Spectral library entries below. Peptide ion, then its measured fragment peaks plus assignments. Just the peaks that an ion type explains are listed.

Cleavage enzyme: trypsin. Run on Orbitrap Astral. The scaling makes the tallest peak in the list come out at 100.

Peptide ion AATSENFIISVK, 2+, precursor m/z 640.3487
115.087 60 a2
120.081 69 imm F
129.102 42 y1-H2O
130.086 75 y1-NH3
143.081 85 b2
147.113 100 y1
159.113 56 internal SV-CO
187.107 77 internal SV
244.129 39 b3
333.213 62 y3
706.447 34 y6
820.489 46 y7
1036.568 38 y9
1037.569 43 y9 M+1
Assignment confidence: 99%

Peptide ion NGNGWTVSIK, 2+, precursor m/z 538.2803
129.102 44 y1-H2O
144.077 31 a2
147.113 80 y1
172.072 69 b2
347.228 63 y3
529.763 35 parent-NH3(2+)
547.345 66 y5
733.424 52 y6
790.444 100 y7
904.491 32 y8
Assignment confidence: 99%